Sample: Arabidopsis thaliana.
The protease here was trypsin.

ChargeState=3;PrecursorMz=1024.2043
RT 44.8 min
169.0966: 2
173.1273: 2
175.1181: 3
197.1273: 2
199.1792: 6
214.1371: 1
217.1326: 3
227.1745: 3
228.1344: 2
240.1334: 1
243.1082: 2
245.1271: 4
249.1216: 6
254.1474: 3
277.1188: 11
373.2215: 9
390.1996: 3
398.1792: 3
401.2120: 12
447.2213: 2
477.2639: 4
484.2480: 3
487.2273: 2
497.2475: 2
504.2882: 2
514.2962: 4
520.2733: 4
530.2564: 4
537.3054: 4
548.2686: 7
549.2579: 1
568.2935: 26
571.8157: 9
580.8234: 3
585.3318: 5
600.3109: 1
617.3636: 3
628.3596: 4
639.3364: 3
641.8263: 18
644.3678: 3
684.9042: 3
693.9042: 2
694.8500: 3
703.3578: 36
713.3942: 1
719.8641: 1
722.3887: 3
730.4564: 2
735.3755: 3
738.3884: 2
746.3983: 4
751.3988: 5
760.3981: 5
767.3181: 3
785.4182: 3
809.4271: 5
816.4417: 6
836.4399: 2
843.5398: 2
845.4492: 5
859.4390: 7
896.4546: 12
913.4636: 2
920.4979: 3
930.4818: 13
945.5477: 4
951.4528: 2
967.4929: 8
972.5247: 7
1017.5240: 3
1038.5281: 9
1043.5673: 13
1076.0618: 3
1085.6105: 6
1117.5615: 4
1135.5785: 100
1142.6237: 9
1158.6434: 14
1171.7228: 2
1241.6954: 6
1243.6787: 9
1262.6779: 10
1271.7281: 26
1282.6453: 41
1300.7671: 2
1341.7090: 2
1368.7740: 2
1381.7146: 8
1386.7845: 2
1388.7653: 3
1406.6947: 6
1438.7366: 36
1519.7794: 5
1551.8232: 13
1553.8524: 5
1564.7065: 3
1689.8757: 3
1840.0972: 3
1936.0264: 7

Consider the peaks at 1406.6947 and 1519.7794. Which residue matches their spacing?
Measured gap 113.0847 versus residue mass 113.0841: a match to leucine or isoleucine (L/I).

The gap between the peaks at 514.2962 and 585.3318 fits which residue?
The gap is 71.0356, which matches alanine (A), residue mass 71.0371.

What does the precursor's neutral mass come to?
By the relation M = (m/z − 1.00728) × 3, M is 3069.591 Da.

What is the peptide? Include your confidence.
{"FELGTPFKPFNQLLGVFPAASSHALPER": "near certain"}

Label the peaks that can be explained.
y1 +R (175.1181), y3 +PE (401.2120), y4 +L (514.2962), y5 +A (585.3318), y6 +H (722.3887), y7 +S (809.4271), y8 +S (896.4546), y9 +A (967.4929), y9++ (484.2480), y10 +A (1038.5281), y11 +P (1135.5785), y11++ (568.2935), y12 +F (1282.6453), y12++ (641.8263), y13 +V (1381.7146), y14 +G (1438.7366), y15 +L (1551.8232), y20++ (1076.0618), b2 +FE (277.1188), b3 +L (390.1996), b4 +G (447.2213), b5 +T (548.2686), b12 (1406.6947), b13 +L (1519.7794), b13++ (760.3981), b15 +LG (1689.8757), b15++ (845.4492), b17 +VF (1936.0264), y11-H2O (1117.5615), b5-H2O (530.2564), b12-H2O++ (694.8500), b13-H2O++ (751.3988), b15-H2O++ (836.4399), a2 (249.1216), a5 (520.2733), int. PA (169.0966), int. LL-CO (199.1792), int. PF-CO (217.1326), int. LL (227.1745), int. PAA (240.1334), int. NQ (243.1082), int. PF (245.1271), int. PFK (373.2215), int. PFNQ (487.2273), int. PFNQL (600.3109), int. PFNQLL (713.3942)